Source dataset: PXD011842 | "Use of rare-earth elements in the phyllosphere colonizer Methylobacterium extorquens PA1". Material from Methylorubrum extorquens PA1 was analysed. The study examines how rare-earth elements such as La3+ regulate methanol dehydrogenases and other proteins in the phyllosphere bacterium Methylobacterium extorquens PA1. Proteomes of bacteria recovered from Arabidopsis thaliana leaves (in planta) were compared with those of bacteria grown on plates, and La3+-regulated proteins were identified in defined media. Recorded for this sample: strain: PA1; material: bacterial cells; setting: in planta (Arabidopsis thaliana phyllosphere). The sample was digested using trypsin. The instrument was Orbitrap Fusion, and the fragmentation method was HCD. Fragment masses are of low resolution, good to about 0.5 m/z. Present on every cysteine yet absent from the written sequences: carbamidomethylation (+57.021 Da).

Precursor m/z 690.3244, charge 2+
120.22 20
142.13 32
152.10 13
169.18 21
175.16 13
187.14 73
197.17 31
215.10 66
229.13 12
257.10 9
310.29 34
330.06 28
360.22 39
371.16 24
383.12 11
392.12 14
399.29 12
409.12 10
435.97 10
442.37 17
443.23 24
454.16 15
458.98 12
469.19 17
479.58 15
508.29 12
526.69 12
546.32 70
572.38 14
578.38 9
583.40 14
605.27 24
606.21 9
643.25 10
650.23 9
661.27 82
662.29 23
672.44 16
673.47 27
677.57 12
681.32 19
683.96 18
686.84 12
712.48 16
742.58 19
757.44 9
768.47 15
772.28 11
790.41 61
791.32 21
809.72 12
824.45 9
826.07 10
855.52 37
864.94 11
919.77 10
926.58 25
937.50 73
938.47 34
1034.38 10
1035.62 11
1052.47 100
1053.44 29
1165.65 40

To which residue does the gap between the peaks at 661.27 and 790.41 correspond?
Here the gap is 129.14, a match for glutamate (E) with its residue mass of 129.04.

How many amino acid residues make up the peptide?
Residue count: 12.

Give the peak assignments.
ion	m/z
y1	175.16
y3	360.22
y5	546.32
y6	661.27
y7	790.41
y8	937.50
y9	1052.47
y10	1165.65
y10++	583.40
b2	215.10
b4	443.23
y6-H2O	643.25
y7-H2O	772.28
y9-H2O	1034.38
b2-H2O	197.17
b3-H2O	310.29
b5-H2O	572.38
a2	187.14
prec-H2O++	681.32
imm(F)	120.22
y6 isotope	662.29
y7 isotope	791.32
y8 isotope	938.47
y9 isotope	1053.44

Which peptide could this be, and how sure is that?
1. LTLDFEDGEGQR	very high

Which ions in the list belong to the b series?
b2 and b4.

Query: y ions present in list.
y1, y3, y5, y6, y7, y8, y9 and y10.

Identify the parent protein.
Dioxygenase (Q93LX2), residues 113 to 124 (not unique: other genes encoding it, 2).